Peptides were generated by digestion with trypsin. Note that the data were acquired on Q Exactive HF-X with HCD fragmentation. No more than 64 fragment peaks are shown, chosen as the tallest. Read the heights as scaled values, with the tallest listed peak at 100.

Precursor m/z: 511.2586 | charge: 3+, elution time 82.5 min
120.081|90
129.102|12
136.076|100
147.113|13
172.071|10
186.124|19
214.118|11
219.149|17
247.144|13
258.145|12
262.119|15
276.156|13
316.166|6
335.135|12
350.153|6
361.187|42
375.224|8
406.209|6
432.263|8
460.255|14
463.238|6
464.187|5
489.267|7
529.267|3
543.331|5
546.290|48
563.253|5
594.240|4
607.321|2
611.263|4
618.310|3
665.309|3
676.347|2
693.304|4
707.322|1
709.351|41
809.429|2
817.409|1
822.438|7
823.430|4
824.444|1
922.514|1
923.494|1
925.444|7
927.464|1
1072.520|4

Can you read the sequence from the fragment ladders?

Since the precursor at m/z 511.2586 has charge 3+, its neutral mass is 1530.754 Da.

The y series is read from the C-terminus and starts from water plus a proton (19.018):
y1 147.113: +128.095 = K
y2 276.156: +129.043 = E
y3 375.224: +99.068 = V
y4 489.267: +114.043 = N
y5 546.290: +57.023 = G
y6 709.351: +163.061 = Y
y7 822.438: +113.087 = L/I
y8 925.444: +103.006 = C
y9 1072.520: +147.076 = F
Last y ion to whole peptide (MH+): 459.24 = an unread stretch

b series, read from the N-terminus, beginning at a proton (1.007):
b2 247.144: +246.137 = a gap, perhaps F + V
b3 361.187: +114.043 = N
b4 460.255: +99.068 = V
b5 607.321: +147.066 = F

The steps fix [gap 246.137]NVFCLYGNVEK, where a mass stands for residues that they leave open. I and L are not distinguished.

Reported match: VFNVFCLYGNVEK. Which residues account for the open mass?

246.137: VF, 246.137 by calculation
The peptide's calculated mass is 1530.754 Da.

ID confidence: 99%
Ions assigned:
- y1, 147.113
- y2, 276.156
- y3, 375.224
- y4, 489.267
- y5, 546.290
- y6, 709.351
- y7, 822.438
- y8, 925.444
- y9, 1072.520
- b2, 247.144
- b3, 361.187
- b4, 460.255
- b5, 607.321
- y1-H2O, 129.102
- y2-H2O, 258.145
- y5-NH3, 529.267
- b6-NH3, 693.304
- a2, 219.149
- a4, 432.263
- int(GN), 172.071
- int(NV-CO), 186.124
- int(NV), 214.118
- int(FN), 262.119
- int(YGN), 335.135
- int(VFC), 350.153
- int(VFCL), 463.238
- Imm-F, 120.081
- Imm-Y, 136.076